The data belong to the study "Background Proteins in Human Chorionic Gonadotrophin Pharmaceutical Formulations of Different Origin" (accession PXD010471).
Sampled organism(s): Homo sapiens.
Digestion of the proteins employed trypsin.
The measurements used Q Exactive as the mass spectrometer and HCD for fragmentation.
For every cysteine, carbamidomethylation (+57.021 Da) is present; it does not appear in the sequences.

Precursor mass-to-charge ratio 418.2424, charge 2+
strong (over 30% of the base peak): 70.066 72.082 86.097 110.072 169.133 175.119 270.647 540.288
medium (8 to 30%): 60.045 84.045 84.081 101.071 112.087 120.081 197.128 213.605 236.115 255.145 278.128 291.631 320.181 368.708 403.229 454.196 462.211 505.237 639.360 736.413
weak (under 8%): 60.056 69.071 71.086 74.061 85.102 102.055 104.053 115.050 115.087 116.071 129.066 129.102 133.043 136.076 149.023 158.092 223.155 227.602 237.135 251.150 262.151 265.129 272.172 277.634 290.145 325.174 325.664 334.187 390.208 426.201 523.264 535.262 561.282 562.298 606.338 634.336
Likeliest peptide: VPVHLDR
Chance of being right: 0.99
Not ruled out: n/a
PTMs: none
Elemental formula: C37H62N12O10
Error: -1.1 ppm
Matched intensity: 72%
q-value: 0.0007
Cleavage: one end was not made by the enzyme
Order not fixed by the main ion series: none
Fragment annotation: 175.119: y1, 290.145: y2, 403.229: y3, 540.288: y4, 270.647: y4++, 639.360: y5, 320.181: y5++, 736.413: y6, 368.708: y6++, 197.128: b2, 158.092: y1-NH3, 523.264: y4-NH3, 169.133: a2, 223.155: int HL-CO, 237.135: int VH, 251.150: int HL, 334.187: int PVH, 562.298: int PVHLD, 70.066: Imm-P, 72.082: Imm-V, 86.097: Imm-L/I, 110.072: Imm-H, 112.087: Imm-R-NH3